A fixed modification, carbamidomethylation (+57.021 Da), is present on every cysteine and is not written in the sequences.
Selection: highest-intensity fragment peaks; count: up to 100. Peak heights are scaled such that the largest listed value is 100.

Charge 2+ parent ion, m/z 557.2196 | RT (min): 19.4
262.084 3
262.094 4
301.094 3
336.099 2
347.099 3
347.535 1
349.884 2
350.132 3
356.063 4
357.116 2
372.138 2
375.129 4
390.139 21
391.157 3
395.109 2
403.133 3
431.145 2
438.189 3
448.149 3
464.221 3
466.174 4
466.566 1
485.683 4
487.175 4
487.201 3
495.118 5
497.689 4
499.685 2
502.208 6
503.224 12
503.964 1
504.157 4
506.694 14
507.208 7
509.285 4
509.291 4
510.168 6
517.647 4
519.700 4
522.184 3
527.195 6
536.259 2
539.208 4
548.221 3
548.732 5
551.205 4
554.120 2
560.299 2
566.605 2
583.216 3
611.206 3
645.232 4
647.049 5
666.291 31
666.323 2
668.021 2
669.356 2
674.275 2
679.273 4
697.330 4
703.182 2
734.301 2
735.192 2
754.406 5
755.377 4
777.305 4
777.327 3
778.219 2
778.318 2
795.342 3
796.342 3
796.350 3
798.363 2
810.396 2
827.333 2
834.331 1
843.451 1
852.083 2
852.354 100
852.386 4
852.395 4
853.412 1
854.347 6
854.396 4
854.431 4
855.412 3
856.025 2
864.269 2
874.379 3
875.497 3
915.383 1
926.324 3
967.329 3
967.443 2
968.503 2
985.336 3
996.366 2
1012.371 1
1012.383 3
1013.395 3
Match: TCGEYIY(ph)K
Estimated probability: 0.99
Mods: phosphorylation on Y7 | Formula: C46H69N10O18PS | Calculated mass: 1112.4250 Da | Matched intensity: 49% | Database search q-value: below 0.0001 | From protein: Splicing factor YJU2 (YJU2, Q9BW85) | Location: 45-52 | Protein's organism: Homo sapiens | Order taken from the database: none
Assigned peaks:
mz,ion
262.08,b2
301.09,b3-H2O
347.10,int(CGE)
350.13,int(GEY)
390.14,y2
448.15,b4
497.69,y7-H2O^2
503.22,y3
506.69,y7^2
510.17,int(CGEY)
548.22,precursor-H2O^2
583.22,a5
611.21,b5
666.29,y4
777.33,y5-H2O
778.32,y5-NH3
795.34,y5
834.33,y6-H2O
852.35,y6
967.33,b7
1012.38,y7
1013.40,y7 iso1

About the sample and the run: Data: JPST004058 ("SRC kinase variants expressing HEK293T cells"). The sample was sourced from Homo sapiens. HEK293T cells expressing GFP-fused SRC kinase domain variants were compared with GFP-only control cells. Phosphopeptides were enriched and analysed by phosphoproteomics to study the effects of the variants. Sample details: strain: HEK293T; material: cell lysate; extract: TiO2 phosphopeptide enrichment. Cleavage enzyme: trypsin.